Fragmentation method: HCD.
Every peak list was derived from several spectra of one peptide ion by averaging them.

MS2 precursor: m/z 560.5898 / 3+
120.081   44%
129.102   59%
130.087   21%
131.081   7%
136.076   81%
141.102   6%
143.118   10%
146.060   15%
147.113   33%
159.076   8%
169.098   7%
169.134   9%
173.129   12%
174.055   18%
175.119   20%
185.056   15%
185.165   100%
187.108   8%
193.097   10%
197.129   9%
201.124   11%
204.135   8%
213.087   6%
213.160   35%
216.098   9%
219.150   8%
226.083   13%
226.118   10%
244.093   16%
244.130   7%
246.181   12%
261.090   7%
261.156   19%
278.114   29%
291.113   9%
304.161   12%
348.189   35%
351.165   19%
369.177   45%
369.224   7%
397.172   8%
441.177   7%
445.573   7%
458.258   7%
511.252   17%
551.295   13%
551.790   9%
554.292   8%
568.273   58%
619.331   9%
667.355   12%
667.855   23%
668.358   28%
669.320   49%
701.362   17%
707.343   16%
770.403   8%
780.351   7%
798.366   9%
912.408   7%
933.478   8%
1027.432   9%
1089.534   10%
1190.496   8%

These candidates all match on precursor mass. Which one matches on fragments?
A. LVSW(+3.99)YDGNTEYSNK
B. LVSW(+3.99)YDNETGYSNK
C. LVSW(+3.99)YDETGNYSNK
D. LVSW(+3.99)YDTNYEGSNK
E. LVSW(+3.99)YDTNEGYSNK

B.

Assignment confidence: 0.99
Fragment ions:
* 147.11 = y1 +K
* 261.16 = y2 +N
* 131.08 = y2^2
* 348.19 = y3 +S
* 511.25 = y4 +Y
* 568.27 = y5 +G
* 669.32 = y6 +T
* 798.37 = y7 +E
* 912.41 = y8 +N
* 1027.43 = y9 +D
* 1190.50 = y10 +Y
* 213.16 = b2 +LV
* 129.10 = y1-H2O
* 130.09 = y1-NH3
* 244.13 = y2-NH3
* 780.35 = y7-H2O
* 185.17 = a2
* 159.08 = int(TG)
* 169.10 = int(VS-H2O)
* 187.11 = int(VS)
* 216.10 = int(NE-CO)
* 226.08 = int(NE-H2O)
* 244.09 = int(NE)
* 278.11 = int(SW(+3.99))
* 441.18 = int(SW(+3.99)Y)
* 136.08 = Y immonium